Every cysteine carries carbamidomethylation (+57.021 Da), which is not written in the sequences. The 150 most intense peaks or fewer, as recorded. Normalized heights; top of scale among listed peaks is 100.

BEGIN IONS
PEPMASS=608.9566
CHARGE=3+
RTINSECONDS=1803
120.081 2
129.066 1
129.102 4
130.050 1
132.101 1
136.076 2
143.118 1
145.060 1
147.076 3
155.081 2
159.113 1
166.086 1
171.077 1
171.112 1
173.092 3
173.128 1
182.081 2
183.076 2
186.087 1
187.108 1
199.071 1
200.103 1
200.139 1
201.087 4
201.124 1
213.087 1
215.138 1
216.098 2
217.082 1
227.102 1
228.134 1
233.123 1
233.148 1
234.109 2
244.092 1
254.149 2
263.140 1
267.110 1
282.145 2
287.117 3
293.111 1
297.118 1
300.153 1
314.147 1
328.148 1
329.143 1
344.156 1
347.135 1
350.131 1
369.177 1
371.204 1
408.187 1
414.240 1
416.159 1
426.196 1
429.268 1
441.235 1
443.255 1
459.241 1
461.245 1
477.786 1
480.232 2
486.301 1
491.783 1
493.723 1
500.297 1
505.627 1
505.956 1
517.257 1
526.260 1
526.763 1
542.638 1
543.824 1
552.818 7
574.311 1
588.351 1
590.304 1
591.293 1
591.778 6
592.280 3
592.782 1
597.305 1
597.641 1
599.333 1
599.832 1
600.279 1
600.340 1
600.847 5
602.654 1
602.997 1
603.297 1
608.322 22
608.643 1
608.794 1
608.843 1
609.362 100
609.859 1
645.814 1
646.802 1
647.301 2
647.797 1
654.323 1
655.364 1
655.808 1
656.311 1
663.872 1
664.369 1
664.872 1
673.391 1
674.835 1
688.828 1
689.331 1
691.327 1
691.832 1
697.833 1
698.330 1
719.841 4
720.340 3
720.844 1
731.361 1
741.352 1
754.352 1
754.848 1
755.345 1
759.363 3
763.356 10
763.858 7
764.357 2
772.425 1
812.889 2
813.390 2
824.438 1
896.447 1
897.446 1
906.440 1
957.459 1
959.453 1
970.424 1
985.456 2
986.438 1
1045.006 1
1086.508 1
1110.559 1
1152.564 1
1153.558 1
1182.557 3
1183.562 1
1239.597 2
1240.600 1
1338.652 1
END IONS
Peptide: EAVSGAQPVGREEVEHM, very high, 99%
Formula: C75H121N23O28S | Mass error: +0.4 ppm | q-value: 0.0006 | Measured neutral mass: 1823.848 Da | Specificity: one end was not made by the enzyme
Annotated peaks:
a2 173.092
b2-H2O 183.076
b2 201.087
int. SGA 216.098
int. PVG 254.149
b3-H2O 282.145
y2 287.117
b3 300.153
int. SGAQ 344.156
b4-H2O 369.177
y3 416.159
b5-H2O 426.196
y8²⁺ 493.723
b12²⁺ 591.293
y10²⁺ 591.778
y10²⁺+i 592.280
y10²⁺+2i 592.782
y11-H2O²⁺ 646.802
b13-NH3²⁺ 647.301
b13-NH3²⁺+i 647.797
y12²⁺ 691.327
y12²⁺+i 691.832
y13²⁺ 719.841
y13²⁺+i 720.340
y13²⁺+2i 720.844
y14-H2O²⁺ 754.352
y14-H2O²⁺+i 754.848
y14-H2O²⁺+2i 755.345
y14²⁺ 763.356
y14²⁺+i 763.858
y14²⁺+2i 764.357
y15²⁺ 812.889
y15²⁺+i 813.390
b10 896.447
b10+i 897.446
y8 986.438
y10 1182.557
y10+i 1183.562

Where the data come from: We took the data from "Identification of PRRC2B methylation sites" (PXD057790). The origin of the sample is Homo sapiens. Sample details: strain: HEK 293T; extract: chymotrypsin digest. Proteolysis: chymotrypsin. The peptide ions were fragmented by HCD; the mass spectrometer was Q Exactive.